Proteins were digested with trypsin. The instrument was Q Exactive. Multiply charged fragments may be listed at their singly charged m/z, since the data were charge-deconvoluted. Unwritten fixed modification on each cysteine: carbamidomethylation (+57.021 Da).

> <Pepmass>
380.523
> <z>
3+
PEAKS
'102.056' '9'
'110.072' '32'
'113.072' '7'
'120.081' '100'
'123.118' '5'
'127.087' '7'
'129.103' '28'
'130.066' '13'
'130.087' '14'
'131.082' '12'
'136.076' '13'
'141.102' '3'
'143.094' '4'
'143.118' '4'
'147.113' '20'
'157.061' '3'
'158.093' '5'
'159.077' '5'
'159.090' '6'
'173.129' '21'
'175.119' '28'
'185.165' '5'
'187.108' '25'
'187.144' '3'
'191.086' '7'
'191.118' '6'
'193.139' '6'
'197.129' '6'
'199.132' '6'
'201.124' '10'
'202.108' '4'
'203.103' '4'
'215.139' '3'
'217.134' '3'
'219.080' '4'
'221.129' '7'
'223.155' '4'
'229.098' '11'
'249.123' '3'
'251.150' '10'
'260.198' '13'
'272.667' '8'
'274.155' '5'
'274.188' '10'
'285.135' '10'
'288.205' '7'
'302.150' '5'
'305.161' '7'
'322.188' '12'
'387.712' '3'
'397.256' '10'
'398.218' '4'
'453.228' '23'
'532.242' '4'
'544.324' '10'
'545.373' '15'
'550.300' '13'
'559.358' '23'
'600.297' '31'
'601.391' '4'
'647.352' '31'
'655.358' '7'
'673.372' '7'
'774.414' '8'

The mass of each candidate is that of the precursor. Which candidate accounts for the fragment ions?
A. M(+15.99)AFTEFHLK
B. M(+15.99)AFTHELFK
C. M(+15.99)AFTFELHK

It's A: M(+15.99)AFTEFHLK. b and y ions matched: 10 for A, 5 for B and 7 for C.

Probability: 99%
Labelled peaks: E immonium at 102.056 | H immonium at 110.072 | F immonium at 120.081 | y1-H2O at 129.103 | y1-NH3 at 130.087 | y1 at 147.113 | a2 at 191.086 | y3++ at 199.132 | b2 at 219.080 | y2 at 260.198 | y4++ at 272.667 | b3-CH4SO at 302.150 | y6++ at 387.712 | y3 at 397.256 | internal FHL at 398.218 | b5-CH4SO at 532.242 | y4 at 544.324 | y5-H2O at 655.358 | y5 at 673.372 | y6 at 774.414